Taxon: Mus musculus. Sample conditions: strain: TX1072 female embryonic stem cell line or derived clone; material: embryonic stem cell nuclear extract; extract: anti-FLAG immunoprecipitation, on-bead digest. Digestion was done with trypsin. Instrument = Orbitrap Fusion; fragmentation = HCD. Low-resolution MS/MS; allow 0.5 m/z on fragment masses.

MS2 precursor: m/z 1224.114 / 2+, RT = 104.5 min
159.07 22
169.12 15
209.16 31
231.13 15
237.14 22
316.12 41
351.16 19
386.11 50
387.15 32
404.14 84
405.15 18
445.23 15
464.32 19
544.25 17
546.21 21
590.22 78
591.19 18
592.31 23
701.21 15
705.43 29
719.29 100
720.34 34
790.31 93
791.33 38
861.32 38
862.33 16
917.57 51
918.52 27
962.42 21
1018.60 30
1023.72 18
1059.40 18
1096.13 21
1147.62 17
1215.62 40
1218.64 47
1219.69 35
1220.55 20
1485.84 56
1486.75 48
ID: (ac)-MTEWEAATPAVAETPDIKLFGK
Probability correct: 99%
Mods: acetylation on the N-terminus
Chemical formula: C111H171N25O35S
Calculated monoisotopic mass: 2446.2090 Da
Bonds covered: 15 of 21
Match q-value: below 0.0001
Protein match: Small ribosomal subunit protein uS7 (Rps5, P97461)
Protein positions: 1-22
Measured neutral mass: 2446.213 Da
Order taken from the database: M1-E3, A10-V11, P15-D16, F20-K22
Peak labels: imm. W (159.07), y3+ (351.16), b3-H2O+ (386.11), b3+ (404.14), b3+ isotope (405.15), y4+ (464.32), b4+ (590.22), b4+ isotope (591.19), y5+ (592.31), b5-H2O+ (701.21), y6+ (705.43), b5+ (719.29), b5+ isotope (720.34), b6+ (790.31), b6+ isotope (791.33), b7+ (861.32), b7+ isotope (862.33), y8+ (917.57), y8+ isotope (918.52), b8+ (962.42), y9+ (1018.60), b9+ (1059.40), y10+ (1147.62), y11+ (1218.64), y11+ isotope (1219.69), y14+ (1485.84), y14+ isotope (1486.75)